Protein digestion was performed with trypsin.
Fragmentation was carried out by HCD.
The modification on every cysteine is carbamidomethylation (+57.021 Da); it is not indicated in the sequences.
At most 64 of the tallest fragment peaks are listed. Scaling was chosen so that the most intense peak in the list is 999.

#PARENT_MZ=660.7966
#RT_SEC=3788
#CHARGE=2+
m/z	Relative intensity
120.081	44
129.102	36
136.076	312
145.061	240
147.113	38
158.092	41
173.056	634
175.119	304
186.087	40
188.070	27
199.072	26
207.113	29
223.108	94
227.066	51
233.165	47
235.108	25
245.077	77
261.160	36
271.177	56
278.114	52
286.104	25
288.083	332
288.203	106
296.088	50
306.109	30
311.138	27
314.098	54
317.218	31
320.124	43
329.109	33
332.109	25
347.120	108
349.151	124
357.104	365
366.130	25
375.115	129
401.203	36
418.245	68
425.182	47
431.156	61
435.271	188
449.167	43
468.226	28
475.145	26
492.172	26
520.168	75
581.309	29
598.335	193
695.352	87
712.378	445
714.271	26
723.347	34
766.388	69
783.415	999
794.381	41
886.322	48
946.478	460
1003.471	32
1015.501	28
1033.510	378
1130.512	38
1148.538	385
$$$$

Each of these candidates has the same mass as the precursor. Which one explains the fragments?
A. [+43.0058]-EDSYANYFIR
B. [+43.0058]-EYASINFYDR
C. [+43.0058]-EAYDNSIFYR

A.

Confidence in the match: 99%
Peaks accounted for: 175.119 y1, 288.203 y2, 435.271 y3, 598.335 y4, 712.378 y5, 783.415 y6, 946.478 y7, 1033.510 y8, 1148.538 y9, 173.056 b1, 288.083 b2, 375.115 b3, 886.322 b7, 158.092 y1-NH3, 271.177 y2-NH3, 418.245 y3-NH3, 581.309 y4-NH3, 695.352 y5-NH3, 766.388 y6-NH3, 1015.501 y8-H2O, 357.104 b3-H2O, 520.168 b4-H2O, 145.061 a1, 347.120 a3, 186.087 AN internal, 207.113 YA-CO internal, 233.165 FI-CO internal, 235.108 YA internal, 261.160 FI internal, 278.114 NY internal, 311.138 YF internal, 349.151 YAN internal, 366.130 DSY internal, 425.182 NYF internal, 120.081 imm. F, 136.076 imm. Y